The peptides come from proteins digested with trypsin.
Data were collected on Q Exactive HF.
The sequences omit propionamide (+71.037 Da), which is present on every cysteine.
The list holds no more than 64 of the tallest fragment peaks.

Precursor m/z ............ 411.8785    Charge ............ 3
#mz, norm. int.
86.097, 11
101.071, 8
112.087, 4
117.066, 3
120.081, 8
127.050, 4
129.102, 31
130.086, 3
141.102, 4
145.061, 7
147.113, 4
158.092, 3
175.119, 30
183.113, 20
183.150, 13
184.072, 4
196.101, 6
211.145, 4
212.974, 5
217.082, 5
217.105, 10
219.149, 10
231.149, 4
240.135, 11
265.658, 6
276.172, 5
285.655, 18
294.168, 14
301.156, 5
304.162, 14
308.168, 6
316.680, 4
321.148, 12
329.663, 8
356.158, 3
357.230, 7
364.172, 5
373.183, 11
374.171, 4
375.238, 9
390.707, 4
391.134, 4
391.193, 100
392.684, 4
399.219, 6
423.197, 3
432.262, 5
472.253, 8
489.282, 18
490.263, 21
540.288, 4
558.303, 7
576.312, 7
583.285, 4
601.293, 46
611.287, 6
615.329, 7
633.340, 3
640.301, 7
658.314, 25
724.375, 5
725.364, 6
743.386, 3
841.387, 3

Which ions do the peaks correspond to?
| m/z | ion |
|---|---|
| 112.087 | Imm-R-NH3 |
| 117.066 | internal GS-CO |
| 120.081 | Imm-F |
| 127.050 | internal GS-H2O |
| 145.061 | internal GS |
| 158.092 | y1-NH3+ |
| 175.119 | y1+ |
| 196.101 | y3++ |
| 217.082 | internal SE |
| 276.172 | b2+ |
| 301.156 | y5++ |
| 304.162 | y2+ |
| 308.168 | b7-H2O++ |
| 321.148 | y6-NH3++ |
| 329.663 | y6++ |
| 357.230 | b3-H2O+ |
| 364.172 | b8-NH3++ |
| 373.183 | y7++ |
| 374.171 | y3-NH3+ |
| 375.238 | b3+ |
| 391.193 | y3+ |
| 392.684 | y8-H2O++ |
| 432.262 | b4+ |
| 472.253 | b5-NH3+ |
| 489.282 | b5+ |
| 490.263 | y4+ |
| 558.303 | b6-H2O+ |
| 576.312 | b6+ |
| 583.285 | y5-H2O+ |
| 601.293 | y5+ |
| 615.329 | b7-H2O+ |
| 633.340 | b7+ |
| 640.301 | y6-H2O+ |
| 658.314 | y6+ |
| 841.387 | y9-H2O+ |

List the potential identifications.
KFVGGSGQ(-17.03)VSER
How sure: highly likely

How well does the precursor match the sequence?
Referenced to the computed m/z of 411.8789, the error is -1.0 ppm.

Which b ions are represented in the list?
b2, b3, b4, b5, b6 and b7.

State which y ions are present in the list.
y1, y2, y3, y4, y5, y6 and y7.